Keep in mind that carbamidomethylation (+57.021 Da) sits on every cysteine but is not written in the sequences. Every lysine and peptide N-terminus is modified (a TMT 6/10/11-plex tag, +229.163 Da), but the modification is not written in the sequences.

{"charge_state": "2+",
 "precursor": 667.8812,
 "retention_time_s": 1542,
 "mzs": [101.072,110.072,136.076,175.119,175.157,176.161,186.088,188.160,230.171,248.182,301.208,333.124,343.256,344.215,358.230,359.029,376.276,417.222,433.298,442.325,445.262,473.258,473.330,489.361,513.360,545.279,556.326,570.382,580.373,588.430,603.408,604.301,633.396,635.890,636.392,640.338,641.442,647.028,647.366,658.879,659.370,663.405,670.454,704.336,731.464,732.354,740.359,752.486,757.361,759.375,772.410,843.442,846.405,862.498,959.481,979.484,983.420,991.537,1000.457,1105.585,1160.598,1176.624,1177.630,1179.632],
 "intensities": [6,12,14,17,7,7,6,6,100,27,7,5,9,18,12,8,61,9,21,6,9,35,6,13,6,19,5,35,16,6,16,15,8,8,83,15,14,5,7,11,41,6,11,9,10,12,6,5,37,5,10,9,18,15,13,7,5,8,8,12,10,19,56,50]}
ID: NEMQNLK 0.99
Modifications: only the fixed ones
Calculated mass: 1333.7430 Da
Share of listed intensity explained: 37%
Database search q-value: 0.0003
From protein: E3 ubiquitin/ISG15 ligase TRIM25 (Trim25, Q6P7B3)
Location: 285-291
Order not fixed by the main ion series: none
Peak annotations:
| m/z | ion |
|---|---|
| 230.17 | intact tag |
| 376.28 | y1 |
| 659.37 | parent-NH3++ |
| 473.26 | b2 |
| 344.22 | b1 |
| 846.41 | b5 |
| 603.41 | y3 |
| 604.30 | b3 |
| 862.50 | y5 |
| 489.36 | y2 |
| 959.48 | b6 |
| 732.35 | b4 |
| 658.88 | parent-H2O++ |
| 731.46 | y4 |
| 445.26 | a2 |
| 991.54 | y6 |
| 101.07 | Q immonium |

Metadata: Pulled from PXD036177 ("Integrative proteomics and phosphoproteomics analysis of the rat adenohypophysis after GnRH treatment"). The sample was sourced from Rattus norvegicus. The sample: material: adenohypophysis; multiplexed conditions: negative control and GnRH (gonadorelin) treated. Proteolysis: trypsin. Acquired on Q Exactive HF with HCD.